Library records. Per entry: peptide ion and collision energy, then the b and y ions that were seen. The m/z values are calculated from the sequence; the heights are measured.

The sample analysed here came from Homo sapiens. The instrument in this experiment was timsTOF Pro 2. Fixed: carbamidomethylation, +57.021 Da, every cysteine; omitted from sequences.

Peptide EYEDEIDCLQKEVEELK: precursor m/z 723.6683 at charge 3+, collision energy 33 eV
260.1969 -> 100.0 y2
293.1132 -> 39.7 b2
389.2395 -> 73.0 y3
422.1558 -> 65.6 b3
501.7769 -> 67.2 y8 2+
518.2820 -> 74.6 y4
537.1827 -> 52.9 b4
617.3505 -> 59.8 y5
638.3343 -> 80.4 y10 2+
695.8478 -> 96.3 y11 2+
746.3931 -> 59.8 y6
752.3898 -> 98.9 y12 2+
816.9111 -> 75.1 y13 2+
874.4246 -> 100.0 y14 2+
874.4880 -> 84.7 y7
938.9459 -> 49.2 y15 2+

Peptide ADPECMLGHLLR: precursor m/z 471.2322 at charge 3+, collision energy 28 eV
401.2871 -> 100.0 y3
500.2650 -> 90.5 y8 2+
538.3460 -> 78.1 y4
595.3674 -> 80.5 y5
613.3126 -> 73.3 y10 2+
708.4515 -> 33.8 y6
999.5226 -> 57.1 y8
1128.5653 -> 86.7 y9

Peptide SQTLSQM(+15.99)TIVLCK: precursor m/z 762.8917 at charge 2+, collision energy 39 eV
216.0979 -> 49.0 b2
307.1435 -> 35.2 y2
317.1456 -> 35.0 b3
420.2275 -> 100.0 y3
430.2296 -> 25.7 b4
517.2617 -> 41.5 b5
519.2960 -> 33.9 y4
733.4277 -> 31.9 y6
880.4631 -> 17.9 y7
893.4033 -> 23.6 b8
1006.4874 -> 39.4 b9
1008.5217 -> 38.6 y8
1095.5537 -> 35.2 y9
1105.5558 -> 28.0 b10
1208.6377 -> 22.3 y10
1218.6399 -> 25.7 b11
1309.6854 -> 32.6 y11